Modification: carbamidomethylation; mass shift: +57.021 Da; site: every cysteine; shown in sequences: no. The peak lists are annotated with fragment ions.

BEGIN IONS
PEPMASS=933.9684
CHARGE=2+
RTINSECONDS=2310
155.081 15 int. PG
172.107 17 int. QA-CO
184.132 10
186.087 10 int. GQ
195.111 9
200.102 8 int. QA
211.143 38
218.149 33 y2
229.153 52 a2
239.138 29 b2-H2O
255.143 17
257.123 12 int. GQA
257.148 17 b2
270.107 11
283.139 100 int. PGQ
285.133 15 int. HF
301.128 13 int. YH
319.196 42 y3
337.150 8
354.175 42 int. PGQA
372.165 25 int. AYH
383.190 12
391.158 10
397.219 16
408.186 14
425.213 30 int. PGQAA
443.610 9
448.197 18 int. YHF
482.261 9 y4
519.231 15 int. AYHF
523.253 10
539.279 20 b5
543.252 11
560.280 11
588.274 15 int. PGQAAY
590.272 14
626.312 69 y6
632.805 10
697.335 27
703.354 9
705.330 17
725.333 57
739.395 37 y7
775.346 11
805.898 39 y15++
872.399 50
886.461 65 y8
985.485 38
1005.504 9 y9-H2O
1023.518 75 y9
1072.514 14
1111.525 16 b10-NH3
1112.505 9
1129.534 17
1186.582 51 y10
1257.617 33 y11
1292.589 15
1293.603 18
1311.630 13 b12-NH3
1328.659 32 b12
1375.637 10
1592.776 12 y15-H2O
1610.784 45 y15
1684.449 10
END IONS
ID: (ac)-LTPGQAAYHFISGYTAK - fair, 80% or none of these - speculative, 20%

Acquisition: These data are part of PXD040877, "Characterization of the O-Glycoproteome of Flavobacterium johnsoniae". Sampled organism(s): Flavobacterium johnsoniae UW101. Sample conditions: strain: UW101; material: soluble fraction; extract: SDS-PAGE gel bands, trypsin digest. enzyme=trypsin. Data were collected on Orbitrap Fusion Lumos.